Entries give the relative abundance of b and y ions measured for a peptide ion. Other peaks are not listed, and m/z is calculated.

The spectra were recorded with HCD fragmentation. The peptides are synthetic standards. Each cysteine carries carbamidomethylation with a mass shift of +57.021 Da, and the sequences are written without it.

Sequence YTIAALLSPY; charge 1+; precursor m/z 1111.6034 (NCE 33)
182.0812 4 y1
265.1183 28 b2
279.1339 100 y2
366.1660 35 y3
378.2024 32 b3
449.2395 59 b4
520.2766 82 b5
633.3607 49 b6
746.4447 8 b7
833.4767 4 b8

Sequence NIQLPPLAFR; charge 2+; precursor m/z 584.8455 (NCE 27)
228.1343 16 b2
322.1874 2 y2
350.7107 16 y6^2+
356.1928 39 b3
393.2245 2 y3
469.2769 11 b4
471.2820 2 y8^2+
603.3613 5 y5
700.4141 100 y6
813.4981 27 y7
941.5567 33 y8

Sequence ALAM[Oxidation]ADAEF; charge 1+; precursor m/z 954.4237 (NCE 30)
185.1284 29 b2
256.1656 100 b3
295.1288 6 y2
403.2010 81 b4
474.2381 33 b5
589.2650 59 b6
660.3021 26 b7
699.2654 8 y6
789.3447 18 b8

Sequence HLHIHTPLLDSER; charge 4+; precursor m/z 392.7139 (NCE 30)
175.1190 34 y1
196.1004 1 y3^2+
251.1503 19 b2
304.1616 9 y2
319.6797 16 b5^2+
370.2036 47 b6^2+
388.2092 8 b3
391.1936 60 y3
418.7299 19 b7^2+
475.2720 30 b8^2+
501.2932 8 b4
506.2205 100 y4
619.3046 20 y5
638.3521 7 b5
739.3998 11 b6

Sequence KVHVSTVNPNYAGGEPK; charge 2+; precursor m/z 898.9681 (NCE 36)
147.1128 19 y1
228.1707 5 b2
244.1656 100 y2
365.2296 23 b3
464.2980 17 b4
487.2511 27 y5
558.2882 20 y6
652.3777 5 b6
721.3515 14 y7
751.4461 8 b7
785.3864 6 y15^2+
865.4890 10 b8
932.4472 41 y9
1046.4901 14 y10
1145.5586 9 y11
1246.6062 7 y12
1333.6383 38 y13
1432.7067 14 y14

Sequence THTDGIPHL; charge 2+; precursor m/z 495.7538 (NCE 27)
132.1019 5 y1
239.1139 100 b2
269.1608 15 y2
340.1616 13 b3
366.2136 98 y3
430.2065 30 b8^2+
445.2299 34 y8^2+
455.1885 4 b4
512.2100 7 b5
536.3191 9 y5
625.2940 38 b6
651.3461 18 y6
722.3468 14 b7
752.3937 72 y7

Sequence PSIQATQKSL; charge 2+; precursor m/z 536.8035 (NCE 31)
132.1019 22 y1
185.0921 100 b2
219.1339 44 y2
298.1761 21 b3
347.2289 39 y3
426.2347 41 b4
471.2562 26 b9^2+
497.2718 24 b5
576.3351 32 y5
647.3723 47 y6
775.4308 55 y7
888.5149 40 y8
975.5469 38 y9

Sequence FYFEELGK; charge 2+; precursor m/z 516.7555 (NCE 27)
147.1128 1 y1
204.1343 4 y2
311.1390 21 b2
317.2183 4 y3
361.6896 2 y6^2+
443.2213 2 y7^2+
446.2609 4 y4
575.3035 13 y5
722.3719 100 y6
885.4352 21 y7

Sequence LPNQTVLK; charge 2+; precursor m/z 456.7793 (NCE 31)
147.1128 18 y1
211.1441 5 b2
260.1969 14 y2
325.1870 5 b3
359.2653 6 y3
400.2372 100 y7^2+
460.3130 7 y4
588.3715 9 y5
653.3617 7 b6
702.4145 40 y6
799.4672 34 y7

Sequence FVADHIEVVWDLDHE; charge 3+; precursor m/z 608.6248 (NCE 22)
148.0604 4 y1
247.1441 21 b2
285.1194 4 y2
342.1792 2 b6^2+
400.1463 5 y3
406.7005 9 b7^2+
407.6719 32 y6^2+
456.2347 22 b8^2+
457.2061 14 y7^2+
505.7689 12 b9^2+
506.7404 1 y8^2+
513.2303 10 y4
570.2671 2 b5
571.2617 1 y9^2+
598.8086 6 b10^2+
628.2573 37 y5
656.3220 4 b11^2+
683.3511 2 b6
696.3331 3 y11^2+
753.8466 2 y12^2+
789.3652 100 y13^2+
812.3937 15 b7
814.3366 71 y6
838.8994 15 y14^2+
911.4622 49 b8
913.4050 12 y7
1010.5306 33 b9
1012.4734 5 y8
1141.5160 3 y9

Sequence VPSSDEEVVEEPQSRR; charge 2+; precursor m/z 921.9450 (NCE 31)
175.1190 15 y1
197.1284 2 b2
550.2964 4 y9^2+
614.8177 6 y10^2+
615.2620 4 b6
643.3634 24 y5
679.3389 100 y11^2+
744.3046 17 b7
772.4060 17 y6
780.3685 9 y13^2+
823.8845 24 y14^2+
843.3730 14 b8
872.4108 25 y15^2+
901.4486 10 y7
1000.5170 4 y8
1071.4840 8 b10
1099.5854 3 y9
1228.6281 3 y10

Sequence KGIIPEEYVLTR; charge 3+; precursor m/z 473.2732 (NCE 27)
175.1190 10 y1
195.1290 3 y3^2+
244.6632 6 y4^2+
255.1759 5 b5^2+
276.1666 22 y2
299.2078 5 b3
319.6972 1 b6^2+
326.1949 6 y5^2+
384.2185 3 b7^2+
389.2507 100 y3
412.2918 53 b4
488.3191 68 y4
503.7638 8 y8^2+
509.3446 8 b5
638.3872 35 b6
651.3824 51 y5
767.4298 61 b7
780.4250 21 y6
909.4677 5 y7
930.4931 33 b8
1029.5615 5 b9

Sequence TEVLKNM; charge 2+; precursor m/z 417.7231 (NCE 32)
150.0583 12 y1
231.0975 100 b2
264.1013 26 y2
330.1660 14 b3
343.1976 2 b6^2+
392.1962 68 y3
505.2803 32 y4
604.3487 25 y5
685.3879 3 b6
733.3913 5 y6

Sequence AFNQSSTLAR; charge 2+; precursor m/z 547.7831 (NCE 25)
175.1190 7 y1
219.1128 38 b2
246.1561 13 y2
333.1557 15 b3
359.2401 9 y3
381.7089 5 y7^2+
438.7303 61 y8^2+
460.2878 11 y4
461.2143 14 b4
512.2645 14 y9^2+
547.3198 41 y5
634.3519 100 y6
762.4105 46 y7
876.4534 83 y8